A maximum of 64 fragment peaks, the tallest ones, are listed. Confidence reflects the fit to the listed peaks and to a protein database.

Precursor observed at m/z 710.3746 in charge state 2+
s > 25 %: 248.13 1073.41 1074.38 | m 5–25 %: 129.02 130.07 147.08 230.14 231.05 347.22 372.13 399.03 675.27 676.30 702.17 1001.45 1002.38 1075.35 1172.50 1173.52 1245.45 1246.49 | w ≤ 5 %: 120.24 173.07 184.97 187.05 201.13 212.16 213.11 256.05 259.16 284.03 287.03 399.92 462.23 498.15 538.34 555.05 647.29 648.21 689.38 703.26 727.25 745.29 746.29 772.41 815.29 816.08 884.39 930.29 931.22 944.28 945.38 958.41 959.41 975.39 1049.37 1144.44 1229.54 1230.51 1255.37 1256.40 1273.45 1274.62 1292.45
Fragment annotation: y1 +K = 147.08, y2 +T = 248.13, y3 +V = 347.22, y4 +D = 462.23, y6 +PW = 745.29, b2 +(-17.03)-QF = 259.16, b3 +L = 372.13, b5 +FR = 675.27, b6 +P = 772.41, b7 +W = 958.41, b8 +D = 1073.41, b9 +V = 1172.50, b10 +T = 1273.45, y1-H2O = 129.02, y1-NH3 = 130.07, y2-H2O = 230.14, y6-H2O = 727.25, y7-NH3 = 884.39, a5 = 647.29, precursor-NH3++ = 702.17, b5 isotope = 676.30, y6 isotope = 746.29, b7 isotope = 959.41, b8 isotope = 1074.38, b9 isotope = 1173.52
Proposed sequence: (-17.03)-QFLFRPWDVTK
Probability correct: 99%
Calculated mass: 1418.7347 Da | Precursor error: -0.0 ppm | Intensity explained: 72% | Bonds covered: 8 of 10 | Protein: Ubiquitin-like modifier-activating enzyme 1 (Uba1, Q5U300) | Species: Rattus norvegicus | Order taken from the database: Q1-F2, F4-R5

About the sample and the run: The sample was taken from Rattus norvegicus. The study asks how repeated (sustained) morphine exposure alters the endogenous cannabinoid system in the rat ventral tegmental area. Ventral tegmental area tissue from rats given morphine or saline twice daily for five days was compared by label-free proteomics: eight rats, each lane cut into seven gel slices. Experimental condition: strain: Sprague Dawley; material: ventral tegmental area tissue; extract: RIPA lysate, SDS-PAGE in-gel trypsin digest. Spectrometer: Orbitrap Fusion Lumos. Fragments were measured at unit resolution, so match them within 0.5 m/z.